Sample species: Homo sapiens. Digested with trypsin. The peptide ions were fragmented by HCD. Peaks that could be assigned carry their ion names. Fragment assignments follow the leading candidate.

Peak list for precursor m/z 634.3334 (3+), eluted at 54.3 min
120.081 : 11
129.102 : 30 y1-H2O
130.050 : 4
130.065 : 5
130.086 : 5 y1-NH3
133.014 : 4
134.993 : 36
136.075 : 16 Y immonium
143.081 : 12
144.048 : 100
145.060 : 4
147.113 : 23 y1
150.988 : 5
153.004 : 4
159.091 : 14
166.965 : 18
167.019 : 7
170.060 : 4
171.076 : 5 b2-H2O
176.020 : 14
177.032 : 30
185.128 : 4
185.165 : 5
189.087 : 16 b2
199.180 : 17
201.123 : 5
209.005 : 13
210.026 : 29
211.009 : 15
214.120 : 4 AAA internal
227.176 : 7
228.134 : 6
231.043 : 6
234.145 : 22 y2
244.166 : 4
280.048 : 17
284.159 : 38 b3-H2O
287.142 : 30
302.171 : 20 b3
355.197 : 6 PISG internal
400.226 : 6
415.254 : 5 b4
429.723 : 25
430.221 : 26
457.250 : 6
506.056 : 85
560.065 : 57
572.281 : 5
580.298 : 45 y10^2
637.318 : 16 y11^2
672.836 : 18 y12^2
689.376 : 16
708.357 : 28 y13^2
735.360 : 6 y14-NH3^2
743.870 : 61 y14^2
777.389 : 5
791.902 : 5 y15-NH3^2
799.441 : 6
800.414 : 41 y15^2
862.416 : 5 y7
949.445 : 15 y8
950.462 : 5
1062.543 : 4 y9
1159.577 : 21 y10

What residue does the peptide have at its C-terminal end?
Lysine, written K.

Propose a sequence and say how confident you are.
{"TSILAAANPISGHYDRSK": "99%"}

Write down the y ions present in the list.
y1, y2, y7, y8, y9, y10, y11, y12, y13, y14 and y15.

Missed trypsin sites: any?
No cut occurred after R16, so the count is 1.

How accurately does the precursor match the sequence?
The theoretical m/z is 634.3340, which gives an error of -1.0 ppm.

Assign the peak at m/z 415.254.
m/z 415.254: b4, the first 4 residues (TSIL), charge 1+.